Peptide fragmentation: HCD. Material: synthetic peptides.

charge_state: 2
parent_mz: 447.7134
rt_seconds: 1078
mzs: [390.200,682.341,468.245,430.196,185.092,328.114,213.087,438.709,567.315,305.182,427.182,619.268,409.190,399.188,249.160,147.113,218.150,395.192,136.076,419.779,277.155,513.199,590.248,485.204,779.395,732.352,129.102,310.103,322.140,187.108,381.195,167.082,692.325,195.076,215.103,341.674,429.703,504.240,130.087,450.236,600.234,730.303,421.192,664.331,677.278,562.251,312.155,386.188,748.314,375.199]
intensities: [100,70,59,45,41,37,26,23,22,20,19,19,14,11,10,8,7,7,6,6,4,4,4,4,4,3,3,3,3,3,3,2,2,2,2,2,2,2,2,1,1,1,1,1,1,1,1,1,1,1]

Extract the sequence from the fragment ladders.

Precursor (2+) at m/z 447.7134: neutral mass 893.412 Da.

y series, read from the C-terminus, beginning at water plus a proton (19.018):
y1 147.113: +128.095 = K
y2 218.150: +71.037 = A
y3 305.182: +87.032 = S
y4 468.245: +163.063 = Y
y5 567.315: +99.070 = V
y6 682.341: +115.026 = D
y7 779.395: +97.054 = P
MH+ minus the last y ion: 115.02 = D

The b ions, taken from the N-terminus, build up from a proton (1.007):
b2 213.087: +212.080 = a gap that may be D + P (this step gives no order)
b3 328.114: +115.027 = D
b4 427.182: +99.068 = V
b5 590.248: +163.066 = Y
b6 677.278: +87.030 = S
b7 748.314: +71.036 = A
Last b ion to MH+ minus water: 128.09 = K

It matches DPDVYSAK, which is 893.413 Da by calculation.

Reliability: near certain, 99%
Fragment annotation: 390.200 = y7^2, 682.341 = y6, 468.245 = y4, 185.092 = a2, 328.114 = b3, 213.087 = b2, 438.709 = precursor-H2O^2, 567.315 = y5, 305.182 = y3, 427.182 = b4, 399.188 = a4, 147.113 = y1, 218.150 = y2, 136.076 = Imm-Y, 590.248 = b5, 779.395 = y7, 129.102 = y1-H2O, 310.103 = b3-H2O, 322.140 = internal-YSA, 187.108 = internal-DV-CO, 381.195 = y7-H2O^2, 195.076 = b2-H2O, 215.103 = internal-DV, 341.674 = y6^2, 130.087 = y1-NH3, 450.236 = y4-H2O, 730.303 = b7-H2O, 664.331 = y6-H2O, 677.278 = b6, 562.251 = a5, 312.155 = internal-PDV, 748.314 = b7
Likely interfering peptide: YLDEAER, charge 2, m/z 448.21; its peaks: 277.155 = b2, 375.199 = y3, 504.240 = y4, 619.268 = y5, 732.352 = y6